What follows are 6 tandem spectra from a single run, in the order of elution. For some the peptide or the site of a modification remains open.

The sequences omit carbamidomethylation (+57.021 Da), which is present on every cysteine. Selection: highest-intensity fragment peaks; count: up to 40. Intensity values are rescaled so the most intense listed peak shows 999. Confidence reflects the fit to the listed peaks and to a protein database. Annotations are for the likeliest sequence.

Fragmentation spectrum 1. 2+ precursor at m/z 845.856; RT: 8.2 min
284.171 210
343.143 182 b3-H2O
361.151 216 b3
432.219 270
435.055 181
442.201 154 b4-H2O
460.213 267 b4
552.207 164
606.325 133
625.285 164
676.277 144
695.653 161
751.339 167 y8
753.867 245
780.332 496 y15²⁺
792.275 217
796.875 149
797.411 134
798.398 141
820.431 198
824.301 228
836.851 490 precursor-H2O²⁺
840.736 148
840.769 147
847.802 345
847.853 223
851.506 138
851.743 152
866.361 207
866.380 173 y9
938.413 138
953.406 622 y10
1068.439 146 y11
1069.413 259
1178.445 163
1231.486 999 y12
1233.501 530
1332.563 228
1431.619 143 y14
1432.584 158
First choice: MQTVYDSDSQSGSSAK
Match confidence: 90%
PTMs: none; Share of listed intensity explained: 42%

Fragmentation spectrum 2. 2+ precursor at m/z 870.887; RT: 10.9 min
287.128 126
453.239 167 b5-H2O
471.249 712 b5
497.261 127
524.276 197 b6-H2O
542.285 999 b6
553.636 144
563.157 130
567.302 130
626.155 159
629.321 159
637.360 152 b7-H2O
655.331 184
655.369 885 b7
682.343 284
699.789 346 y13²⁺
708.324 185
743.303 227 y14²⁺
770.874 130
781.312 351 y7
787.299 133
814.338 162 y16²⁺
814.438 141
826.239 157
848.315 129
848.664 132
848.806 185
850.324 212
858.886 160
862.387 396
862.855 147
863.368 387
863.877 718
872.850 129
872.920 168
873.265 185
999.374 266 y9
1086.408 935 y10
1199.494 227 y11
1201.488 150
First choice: IAASQAISAM[Oxidation]CENSGSK
Match confidence: 90%
PTMs: oxidation on M10; Share of listed intensity explained: 52%

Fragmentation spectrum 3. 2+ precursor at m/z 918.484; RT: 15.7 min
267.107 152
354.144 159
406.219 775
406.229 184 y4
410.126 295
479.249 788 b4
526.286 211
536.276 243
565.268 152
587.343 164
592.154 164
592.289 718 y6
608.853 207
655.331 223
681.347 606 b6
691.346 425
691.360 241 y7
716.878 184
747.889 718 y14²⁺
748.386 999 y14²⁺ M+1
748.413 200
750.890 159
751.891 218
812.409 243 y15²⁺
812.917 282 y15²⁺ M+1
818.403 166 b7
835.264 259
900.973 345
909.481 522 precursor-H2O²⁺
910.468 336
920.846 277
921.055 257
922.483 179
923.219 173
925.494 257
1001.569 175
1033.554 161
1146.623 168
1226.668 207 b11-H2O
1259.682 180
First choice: VLEHTTHTLLVGESATK
Match confidence: 90%
PTMs: none; Share of listed intensity explained: 46%

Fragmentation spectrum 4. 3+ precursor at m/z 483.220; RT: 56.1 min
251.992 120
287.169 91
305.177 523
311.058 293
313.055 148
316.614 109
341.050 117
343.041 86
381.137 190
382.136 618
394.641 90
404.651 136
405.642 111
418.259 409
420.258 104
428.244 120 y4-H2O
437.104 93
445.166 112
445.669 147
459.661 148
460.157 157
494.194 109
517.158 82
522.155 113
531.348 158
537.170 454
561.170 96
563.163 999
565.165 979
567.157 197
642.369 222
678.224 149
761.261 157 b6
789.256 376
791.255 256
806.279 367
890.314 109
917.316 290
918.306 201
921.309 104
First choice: [Acetyl]-MEEAEEQLLEGK
Match confidence: 60%

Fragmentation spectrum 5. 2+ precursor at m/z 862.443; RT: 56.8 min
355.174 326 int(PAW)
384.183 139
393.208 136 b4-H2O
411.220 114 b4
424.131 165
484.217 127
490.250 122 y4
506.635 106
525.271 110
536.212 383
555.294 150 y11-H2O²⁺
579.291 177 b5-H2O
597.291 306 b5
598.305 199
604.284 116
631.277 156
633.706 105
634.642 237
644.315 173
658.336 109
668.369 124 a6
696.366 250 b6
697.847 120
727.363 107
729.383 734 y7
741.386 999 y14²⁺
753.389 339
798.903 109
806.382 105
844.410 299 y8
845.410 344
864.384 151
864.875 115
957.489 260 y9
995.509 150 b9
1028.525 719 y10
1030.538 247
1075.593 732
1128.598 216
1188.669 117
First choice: EIPAWVALDPAAQNTK
Match confidence: 90%
PTMs: none; Share of listed intensity explained: 50%

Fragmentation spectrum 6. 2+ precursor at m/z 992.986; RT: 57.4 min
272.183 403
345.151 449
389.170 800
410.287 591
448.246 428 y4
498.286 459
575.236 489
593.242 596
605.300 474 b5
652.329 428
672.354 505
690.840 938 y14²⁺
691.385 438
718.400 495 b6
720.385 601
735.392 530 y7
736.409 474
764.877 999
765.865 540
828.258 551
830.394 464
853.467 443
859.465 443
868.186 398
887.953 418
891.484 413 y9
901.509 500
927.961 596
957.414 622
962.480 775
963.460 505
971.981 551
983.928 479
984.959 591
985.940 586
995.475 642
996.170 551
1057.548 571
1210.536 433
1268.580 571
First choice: NVIMFLGDGM[Oxidation]GVSTVTATR
Match confidence: 80%
Not ruled out: NVIM[Oxidation]FLGDGMGVSTVTATR [10%]

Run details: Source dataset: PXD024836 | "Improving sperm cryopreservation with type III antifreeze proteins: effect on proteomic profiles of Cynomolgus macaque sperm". Sample conditions: organism: Macaca fascicularis; material: sperm. The peptides come from proteins digested with trypsin. Measurements were performed with timsTOF Pro as the instrument.